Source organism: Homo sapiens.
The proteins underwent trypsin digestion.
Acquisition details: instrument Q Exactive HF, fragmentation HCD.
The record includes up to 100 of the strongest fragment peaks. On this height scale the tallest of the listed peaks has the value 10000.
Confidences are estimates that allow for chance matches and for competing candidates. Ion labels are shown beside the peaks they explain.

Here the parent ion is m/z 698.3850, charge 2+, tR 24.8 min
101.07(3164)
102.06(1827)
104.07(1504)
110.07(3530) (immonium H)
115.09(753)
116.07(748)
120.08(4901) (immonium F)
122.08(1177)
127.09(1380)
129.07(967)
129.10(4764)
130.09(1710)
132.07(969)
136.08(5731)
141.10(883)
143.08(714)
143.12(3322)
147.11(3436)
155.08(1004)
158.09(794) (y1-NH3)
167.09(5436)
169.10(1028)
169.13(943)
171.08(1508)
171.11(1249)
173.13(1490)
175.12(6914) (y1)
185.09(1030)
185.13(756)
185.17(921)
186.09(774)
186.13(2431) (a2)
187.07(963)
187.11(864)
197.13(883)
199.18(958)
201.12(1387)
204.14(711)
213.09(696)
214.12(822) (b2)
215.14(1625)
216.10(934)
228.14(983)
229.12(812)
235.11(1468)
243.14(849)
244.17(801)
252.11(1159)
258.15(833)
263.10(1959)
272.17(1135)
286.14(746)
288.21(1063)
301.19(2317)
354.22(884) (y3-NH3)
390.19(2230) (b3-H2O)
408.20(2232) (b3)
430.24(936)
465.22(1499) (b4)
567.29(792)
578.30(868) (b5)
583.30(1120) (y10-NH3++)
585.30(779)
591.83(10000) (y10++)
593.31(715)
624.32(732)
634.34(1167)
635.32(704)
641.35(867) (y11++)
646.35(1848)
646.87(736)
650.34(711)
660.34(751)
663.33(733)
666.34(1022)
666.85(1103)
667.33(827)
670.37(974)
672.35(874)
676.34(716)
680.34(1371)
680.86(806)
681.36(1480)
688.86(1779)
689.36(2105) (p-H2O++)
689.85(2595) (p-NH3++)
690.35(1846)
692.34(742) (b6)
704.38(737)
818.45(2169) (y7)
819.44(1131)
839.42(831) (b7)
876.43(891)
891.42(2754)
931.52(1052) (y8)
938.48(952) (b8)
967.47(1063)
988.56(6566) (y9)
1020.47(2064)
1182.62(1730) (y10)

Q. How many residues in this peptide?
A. 12 residues in total.

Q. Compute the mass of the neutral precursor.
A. Using (m/z − 1.00728) × 2, the mass is 1394.755 Da.

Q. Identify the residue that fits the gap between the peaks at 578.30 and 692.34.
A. Spacing 114.04 -> asparagine (N), residue mass 114.04.

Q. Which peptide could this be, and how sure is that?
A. NVH(cam)GINFVSPVR, probability 90%

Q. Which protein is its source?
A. Dipeptidyl peptidase 1 (CTSC, P53634), residues 239 to 250.

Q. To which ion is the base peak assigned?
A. That peak, m/z 591.83, is y10++: the last 10 residues (HGINFVSPVR), charge 2+.